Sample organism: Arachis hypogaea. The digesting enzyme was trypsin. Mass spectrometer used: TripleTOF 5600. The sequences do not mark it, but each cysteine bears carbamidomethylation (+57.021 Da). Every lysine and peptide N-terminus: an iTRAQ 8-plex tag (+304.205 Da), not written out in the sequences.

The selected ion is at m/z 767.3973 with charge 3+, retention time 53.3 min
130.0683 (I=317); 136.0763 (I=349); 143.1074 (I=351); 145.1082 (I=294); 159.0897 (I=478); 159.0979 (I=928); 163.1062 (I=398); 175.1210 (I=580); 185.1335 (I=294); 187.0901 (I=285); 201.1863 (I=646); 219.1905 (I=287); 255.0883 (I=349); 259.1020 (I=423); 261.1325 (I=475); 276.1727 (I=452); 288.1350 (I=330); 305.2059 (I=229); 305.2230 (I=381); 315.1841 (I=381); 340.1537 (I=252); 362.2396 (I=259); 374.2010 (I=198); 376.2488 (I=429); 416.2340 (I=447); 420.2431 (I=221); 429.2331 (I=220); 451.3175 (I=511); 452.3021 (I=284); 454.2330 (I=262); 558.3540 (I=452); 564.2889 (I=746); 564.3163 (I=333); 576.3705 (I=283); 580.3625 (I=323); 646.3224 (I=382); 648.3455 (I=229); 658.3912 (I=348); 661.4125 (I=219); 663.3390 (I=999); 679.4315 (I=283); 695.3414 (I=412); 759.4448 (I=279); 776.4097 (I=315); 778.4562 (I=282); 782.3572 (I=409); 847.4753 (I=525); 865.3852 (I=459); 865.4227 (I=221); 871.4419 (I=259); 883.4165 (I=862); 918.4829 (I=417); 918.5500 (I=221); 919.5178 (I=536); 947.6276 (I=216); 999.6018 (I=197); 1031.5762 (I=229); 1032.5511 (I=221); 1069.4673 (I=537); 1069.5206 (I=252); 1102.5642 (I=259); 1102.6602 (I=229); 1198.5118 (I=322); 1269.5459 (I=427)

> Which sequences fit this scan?
GSDMSTWEAIAAIPYLDR [high, 99%]

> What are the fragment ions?
136.08 = imm Y | 159.09 = imm W | 175.12 = y1 | 362.24 = b1 | 564.29 = b3 | 646.32 = y5-NH3 | 663.34 = y5 | 695.34 = b4 | 782.36 = b5 | 847.48 = y7 | 883.42 = b6 | 1031.58 = y9 | 1198.51 = b8

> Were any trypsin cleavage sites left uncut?
The peptide contains none.